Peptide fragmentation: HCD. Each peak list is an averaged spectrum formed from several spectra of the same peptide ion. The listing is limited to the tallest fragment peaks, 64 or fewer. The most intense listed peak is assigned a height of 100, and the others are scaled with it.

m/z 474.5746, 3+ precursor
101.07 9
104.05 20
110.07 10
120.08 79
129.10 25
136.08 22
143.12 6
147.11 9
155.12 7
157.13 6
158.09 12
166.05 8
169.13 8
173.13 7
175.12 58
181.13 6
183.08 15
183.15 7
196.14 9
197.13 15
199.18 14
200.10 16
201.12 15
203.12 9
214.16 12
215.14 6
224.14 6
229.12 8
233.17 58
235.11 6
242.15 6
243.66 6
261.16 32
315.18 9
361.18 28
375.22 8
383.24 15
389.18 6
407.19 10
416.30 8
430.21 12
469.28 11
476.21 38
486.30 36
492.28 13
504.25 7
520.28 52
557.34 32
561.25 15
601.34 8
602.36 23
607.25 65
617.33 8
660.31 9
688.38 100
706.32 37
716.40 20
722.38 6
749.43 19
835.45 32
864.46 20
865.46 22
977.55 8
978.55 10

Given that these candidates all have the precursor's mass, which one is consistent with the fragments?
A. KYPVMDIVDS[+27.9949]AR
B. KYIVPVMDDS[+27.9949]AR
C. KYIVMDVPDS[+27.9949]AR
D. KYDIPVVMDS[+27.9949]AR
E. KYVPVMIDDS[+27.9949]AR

It is D, KYDIPVVMDS[+27.9949]AR.

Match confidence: 0.99
What each peak is: immonium M 104.05, immonium Y 136.08, y(1)-NH3 158.09, y(1) 175.12, y(3) 361.18, b(3)-H2O 389.18, b(3) 407.19, y(4) 476.21, a(4) 492.28, b(4) 520.28, y(5) 607.25, b(5) 617.33, y(6) 706.32, b(6) 716.40